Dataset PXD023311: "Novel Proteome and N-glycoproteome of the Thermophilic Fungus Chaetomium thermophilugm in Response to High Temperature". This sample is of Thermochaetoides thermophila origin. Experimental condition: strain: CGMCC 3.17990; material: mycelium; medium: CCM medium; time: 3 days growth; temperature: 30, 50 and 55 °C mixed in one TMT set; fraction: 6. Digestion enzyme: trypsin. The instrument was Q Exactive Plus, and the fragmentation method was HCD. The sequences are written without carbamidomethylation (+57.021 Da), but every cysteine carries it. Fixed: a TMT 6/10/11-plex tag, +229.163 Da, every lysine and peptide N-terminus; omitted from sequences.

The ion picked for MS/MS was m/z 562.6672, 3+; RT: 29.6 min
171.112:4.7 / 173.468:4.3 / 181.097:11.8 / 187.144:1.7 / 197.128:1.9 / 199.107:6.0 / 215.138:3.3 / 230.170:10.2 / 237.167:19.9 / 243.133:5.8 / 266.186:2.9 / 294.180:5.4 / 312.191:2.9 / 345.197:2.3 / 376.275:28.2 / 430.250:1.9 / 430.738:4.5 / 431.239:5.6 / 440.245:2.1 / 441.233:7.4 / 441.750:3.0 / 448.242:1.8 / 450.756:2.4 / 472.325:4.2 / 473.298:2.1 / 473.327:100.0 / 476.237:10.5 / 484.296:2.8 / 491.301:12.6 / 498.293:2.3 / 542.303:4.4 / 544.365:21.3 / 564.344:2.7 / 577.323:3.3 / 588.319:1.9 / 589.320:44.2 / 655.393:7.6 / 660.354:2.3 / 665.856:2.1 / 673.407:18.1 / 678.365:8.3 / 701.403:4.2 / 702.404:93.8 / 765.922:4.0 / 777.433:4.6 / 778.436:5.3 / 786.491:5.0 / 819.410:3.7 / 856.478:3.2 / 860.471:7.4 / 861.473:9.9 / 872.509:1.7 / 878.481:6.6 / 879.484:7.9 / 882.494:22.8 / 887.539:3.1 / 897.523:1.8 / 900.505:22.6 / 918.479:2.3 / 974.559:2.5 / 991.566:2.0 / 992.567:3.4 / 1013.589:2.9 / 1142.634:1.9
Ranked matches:
- DMLLPTLEAPK (almost certain, 99%)
Mods: only the fixed ones
Molecular formula: C71[13C]8H134N14[15N]2O21S
Share of listed intensity explained: 76%
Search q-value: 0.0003
Protein: Carnitine O-acetyltransferase, mitochondrial (CTHT_0034140, G0S646)
Species: Chaetomium thermophilum
Marked peaks: y2 = 473.327, b4 = 702.404, b3 = 589.320, y1 = 376.275, b6-H2O = 882.494, b6 = 900.505, y3 = 544.365, y2++ = 237.167, y4 = 673.407, int. PT-H2O = 181.097, b2 = 476.237, cleaved tag = 230.170, y4-H2O = 655.393, int. PTLE = 441.233, int. PT = 199.107, int. LE = 243.133, int. LPT-H2O = 294.180, y5 = 786.491, int. PT-CO = 171.112, int. TL = 215.138, y6 = 887.539, b7 = 1013.589, int. LPT = 312.191, b1 = 345.197, int. TL-H2O = 197.128, b8 = 1142.634, a2 = 448.242, int. TL-CO = 187.144, a6 = 872.509